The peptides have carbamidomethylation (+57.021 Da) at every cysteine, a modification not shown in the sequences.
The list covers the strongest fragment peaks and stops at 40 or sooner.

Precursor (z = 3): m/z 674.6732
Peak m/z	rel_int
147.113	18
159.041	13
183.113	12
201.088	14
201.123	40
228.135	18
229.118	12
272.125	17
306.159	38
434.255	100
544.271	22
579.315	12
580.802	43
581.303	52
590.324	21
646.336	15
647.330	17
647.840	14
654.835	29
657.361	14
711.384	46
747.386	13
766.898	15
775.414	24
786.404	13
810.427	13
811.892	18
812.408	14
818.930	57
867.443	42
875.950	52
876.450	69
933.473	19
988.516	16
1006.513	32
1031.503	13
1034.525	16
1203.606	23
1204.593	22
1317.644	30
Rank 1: (+43.01)-DLNSQLEYLRTPDMRK 99%
Formula: C85H140N26O29S
Monoisotopic mass: 2021.0000 Da
Precursor mass error: -1.1 ppm
Share of listed intensity explained: 49%
Measured neutral mass: 2020.998 Da
Order taken from the database: L6-E7, Y8-R10, P12-D13, M14-R15
Fragment matches:
| m/z | ion |
|---|---|
| 147.113 | y1 +K |
| 434.255 | y3 +MR |
| 646.336 | y5 +PD |
| 747.386 | y6 +T |
| 590.324 | y9++ +YLR |
| 711.384 | y11++ +LE |
| 775.414 | y12++ +Q |
| 818.930 | y13++ +S |
| 875.950 | y14++ +N |
| 159.041 | b1 +(+43.01)-D |
| 272.125 | b2 +L |
| 766.898 | y12-NH3++ |
| 867.443 | y14-NH3++ |
| 228.135 | internal-LN |
| 876.450 | y14++ M+1 |

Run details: Organism of origin: Homo sapiens. Sample conditions: strain: U2OS; treatment: hydroxyurea; time: 24 h; extract: His10-SUMO-2 conjugate purification (denaturing). The proteins underwent trypsin digestion. Acquired with HCD fragmentation.